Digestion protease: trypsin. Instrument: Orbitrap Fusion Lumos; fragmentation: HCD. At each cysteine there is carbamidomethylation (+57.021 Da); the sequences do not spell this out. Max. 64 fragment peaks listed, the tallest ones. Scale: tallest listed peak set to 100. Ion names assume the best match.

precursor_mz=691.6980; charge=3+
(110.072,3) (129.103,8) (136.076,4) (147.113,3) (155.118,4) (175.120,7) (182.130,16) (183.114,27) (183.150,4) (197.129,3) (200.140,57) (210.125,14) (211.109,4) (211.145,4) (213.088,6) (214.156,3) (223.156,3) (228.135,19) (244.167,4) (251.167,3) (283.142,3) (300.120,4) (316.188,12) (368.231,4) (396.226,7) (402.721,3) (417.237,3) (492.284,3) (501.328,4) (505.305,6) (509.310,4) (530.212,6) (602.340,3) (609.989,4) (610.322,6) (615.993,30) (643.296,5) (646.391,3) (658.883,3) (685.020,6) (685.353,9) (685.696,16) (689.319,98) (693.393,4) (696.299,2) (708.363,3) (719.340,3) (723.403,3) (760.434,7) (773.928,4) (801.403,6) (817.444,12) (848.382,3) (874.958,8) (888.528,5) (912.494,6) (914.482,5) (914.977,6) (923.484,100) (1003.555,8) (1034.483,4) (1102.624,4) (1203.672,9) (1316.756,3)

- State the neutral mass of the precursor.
  The value is 2072.072 Da, the product of (m/z − 1.00728) and 3.

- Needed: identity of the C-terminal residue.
  Arginine (R)

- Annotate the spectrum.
  175.120 (y1 +R), 646.391 (y6), 760.434 (y7 +N), 888.528 (y8 +K), 1003.555 (y9 +D), 1102.624 (y10 +V), 1203.672 (y11 +T), 602.340 (y11²⁺), 1316.756 (y12 +I), 658.883 (y12²⁺), 723.403 (y13²⁺ +E), 773.928 (y14²⁺ +T), 817.444 (y15²⁺ +S), 874.958 (y16²⁺ +D), 923.484 (y17²⁺ +P), 615.993 (y17³⁺), 228.135 (b2 +QV), 914.482 (y17-H2O²⁺), 914.977 (y17-NH3²⁺), 210.125 (b2-H2O), 211.109 (b2-NH3), 200.140 (a2), 685.696 (parent-H2O³⁺), 197.129 (internal VP), 213.088 (internal PD), 300.120 (internal PDS), 530.212 (internal PDSTE), 643.296 (internal PDSTEI)

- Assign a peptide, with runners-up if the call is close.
  QVPDSTEITVDKNTGTLVR
Posterior probability: 0.99